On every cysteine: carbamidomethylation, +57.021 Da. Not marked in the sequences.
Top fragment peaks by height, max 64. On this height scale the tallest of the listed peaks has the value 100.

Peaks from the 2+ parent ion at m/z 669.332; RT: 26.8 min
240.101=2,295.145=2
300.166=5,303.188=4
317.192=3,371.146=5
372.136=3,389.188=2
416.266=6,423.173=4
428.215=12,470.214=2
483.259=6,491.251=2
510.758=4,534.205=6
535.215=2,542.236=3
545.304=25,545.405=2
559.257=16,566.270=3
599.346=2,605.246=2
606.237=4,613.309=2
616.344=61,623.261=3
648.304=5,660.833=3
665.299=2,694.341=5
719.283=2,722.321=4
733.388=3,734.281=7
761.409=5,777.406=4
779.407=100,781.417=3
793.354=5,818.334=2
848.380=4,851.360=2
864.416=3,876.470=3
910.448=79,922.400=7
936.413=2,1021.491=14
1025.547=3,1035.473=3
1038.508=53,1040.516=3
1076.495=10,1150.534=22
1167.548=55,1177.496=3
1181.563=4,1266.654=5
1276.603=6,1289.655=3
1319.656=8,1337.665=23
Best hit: AVEQMYAELAGR [high, 99%]
Mods: none | Explained intensity: 69% | Bonds covered: 7 of 11
Assignments:
240.101=2 <unassigned>,295.145=2 <unassigned>
300.166=5 <unassigned>,303.188=4 <unassigned>
317.192=3 <unassigned>,371.146=5 <unassigned>
372.136=3 <unassigned>,389.188=2 <unassigned>
416.266=6 <y4+>,423.173=4 <int QMY>
428.215=12 <b4+>,470.214=2 <unassigned>
483.259=6 <unassigned>,491.251=2 <unassigned>
510.758=4 <unassigned>,534.205=6 <unassigned>
535.215=2 <unassigned>,542.236=3 <unassigned>
545.304=25 <y5+>,545.405=2 <unassigned>
559.257=16 <b5+>,566.270=3 <unassigned>
599.346=2 <unassigned>,605.246=2 <unassigned>
606.237=4 <unassigned>,613.309=2 <unassigned>
616.344=61 <y6+>,623.261=3 <unassigned>
648.304=5 <unassigned>,660.833=3 <unassigned>
665.299=2 <unassigned>,694.341=5 <unassigned>
719.283=2 <unassigned>,722.321=4 <b6+>
733.388=3 <unassigned>,734.281=7 <unassigned>
761.409=5 <unassigned>,777.406=4 <unassigned>
779.407=100 <y7+>,781.417=3 <unassigned>
793.354=5 <b7+>,818.334=2 <unassigned>
848.380=4 <unassigned>,851.360=2 <unassigned>
864.416=3 <unassigned>,876.470=3 <unassigned>
910.448=79 <y8+>,922.400=7 <b8+>
936.413=2 <unassigned>,1021.491=14 <unassigned>
1025.547=3 <unassigned>,1035.473=3 <unassigned>
1038.508=53 <y9+>,1040.516=3 <unassigned>
1076.495=10 <unassigned>,1150.534=22 <y10-NH3+>
1167.548=55 <y10+>,1177.496=3 <unassigned>
1181.563=4 <unassigned>,1266.654=5 <unassigned>
1276.603=6 <unassigned>,1289.655=3 <unassigned>
1319.656=8 <unassigned>,1337.665=23 <unassigned>

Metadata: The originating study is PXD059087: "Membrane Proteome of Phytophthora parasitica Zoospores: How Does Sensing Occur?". The biological source of the sample is Phytophthora nicotianae. The sample: material: zoospore flagella membrane fraction; time: zoospore stage; medium: V8 liquid medium, then 2% water agar for 7 days, zoospores released in water; extract: membrane-enriched (Mem-PER), SDS-PAGE gel band in-gel tryptic digest. Proteolysis: trypsin. Instrument | timsTOF Pro.